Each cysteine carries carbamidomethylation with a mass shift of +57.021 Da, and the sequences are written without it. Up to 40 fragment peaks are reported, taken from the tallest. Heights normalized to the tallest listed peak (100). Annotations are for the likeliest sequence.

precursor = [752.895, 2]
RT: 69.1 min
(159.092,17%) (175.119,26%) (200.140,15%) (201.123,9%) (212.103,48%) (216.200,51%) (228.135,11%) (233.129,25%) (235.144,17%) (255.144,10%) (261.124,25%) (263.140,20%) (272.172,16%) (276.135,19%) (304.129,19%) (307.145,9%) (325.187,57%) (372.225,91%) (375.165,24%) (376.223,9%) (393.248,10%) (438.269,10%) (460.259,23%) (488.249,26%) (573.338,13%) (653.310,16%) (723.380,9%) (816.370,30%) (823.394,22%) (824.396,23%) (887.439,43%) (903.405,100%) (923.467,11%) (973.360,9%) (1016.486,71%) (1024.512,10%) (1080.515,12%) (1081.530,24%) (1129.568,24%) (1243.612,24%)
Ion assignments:
m/z 175.119: y1
m/z 235.144: a2
m/z 263.140: b2
m/z 376.223: b3
m/z 887.439: y7
m/z 1016.486: y8
m/z 1129.568: y9
Assignment: VYLLEPDCNIIR
How sure: probable
Theoretical neutral mass: 1503.7756 Da; Matched intensity: 21%; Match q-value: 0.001; Source protein: FRAS1-related extracellular matrix protein 1 (FREM1, E1BN52); Species: Bos taurus; Measured neutral mass: 1503.775 Da
Probable second peptide in the scan: YPNLISYSYMPR (2+), giving b2 261.124, y2 272.172, b3 375.165, b4 488.249, y5 653.310, y6 816.370, y7 903.405, y10 1243.612

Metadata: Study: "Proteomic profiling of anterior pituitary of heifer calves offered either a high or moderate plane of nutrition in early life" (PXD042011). The sample derives from Bos taurus. Sample conditions: material: anterior pituitary; time: 21 weeks of age. Proteins were digested with trypsin. Note that the data were acquired on Q Exactive HF with HCD fragmentation.